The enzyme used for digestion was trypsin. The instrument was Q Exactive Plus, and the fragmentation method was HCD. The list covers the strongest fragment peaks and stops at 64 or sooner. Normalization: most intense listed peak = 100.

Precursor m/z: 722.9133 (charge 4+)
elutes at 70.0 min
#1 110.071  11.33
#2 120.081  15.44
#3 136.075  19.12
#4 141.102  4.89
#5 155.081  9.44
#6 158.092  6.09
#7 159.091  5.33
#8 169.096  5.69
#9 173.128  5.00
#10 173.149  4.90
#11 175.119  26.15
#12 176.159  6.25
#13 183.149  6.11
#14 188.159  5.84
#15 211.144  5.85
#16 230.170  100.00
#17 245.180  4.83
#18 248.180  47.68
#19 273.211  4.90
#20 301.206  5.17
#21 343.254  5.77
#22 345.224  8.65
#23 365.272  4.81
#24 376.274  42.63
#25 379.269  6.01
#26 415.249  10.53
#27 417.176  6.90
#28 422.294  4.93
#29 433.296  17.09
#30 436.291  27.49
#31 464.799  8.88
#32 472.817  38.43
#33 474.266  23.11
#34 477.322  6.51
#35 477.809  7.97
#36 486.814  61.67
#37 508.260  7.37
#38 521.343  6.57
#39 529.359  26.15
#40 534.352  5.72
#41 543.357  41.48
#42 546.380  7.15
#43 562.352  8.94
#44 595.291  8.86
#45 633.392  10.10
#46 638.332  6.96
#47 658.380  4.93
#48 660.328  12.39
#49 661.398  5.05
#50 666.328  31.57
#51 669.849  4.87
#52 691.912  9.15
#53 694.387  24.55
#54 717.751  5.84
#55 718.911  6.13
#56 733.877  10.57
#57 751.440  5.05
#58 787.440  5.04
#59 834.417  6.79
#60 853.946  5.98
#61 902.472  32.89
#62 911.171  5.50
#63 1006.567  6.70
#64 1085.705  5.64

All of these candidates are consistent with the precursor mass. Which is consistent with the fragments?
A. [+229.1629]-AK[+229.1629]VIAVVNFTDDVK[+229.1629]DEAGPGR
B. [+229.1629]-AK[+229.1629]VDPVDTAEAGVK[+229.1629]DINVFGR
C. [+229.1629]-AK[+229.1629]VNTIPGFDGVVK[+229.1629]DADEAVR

It's C: [+229.1629]-AK[+229.1629]VNTIPGFDGVVK[+229.1629]DADEAVR. How many b and y ions match? 3 for A, 3 for B and 14 for C.

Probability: 0.99
Ion assignments:
* 120.081 = imm. F
* 158.092 = y1-NH3
* 175.119 = y1
* 230.170 = whole tag
* 273.211 = a1
* 301.206 = b1
* 345.224 = y3
* 379.269 = b3 2+
* 417.176 = PGFD internal
* 436.291 = b4 2+
* 474.266 = y4
* 477.809 = b5-H2O 2+
* 486.814 = b5 2+
* 534.352 = b6-H2O 2+
* 543.357 = b6 2+
* 660.328 = y6
* 694.387 = y11 2+
* 751.440 = b10 2+
* 853.946 = y14 2+
* 902.472 = y15 2+
* 1085.705 = b6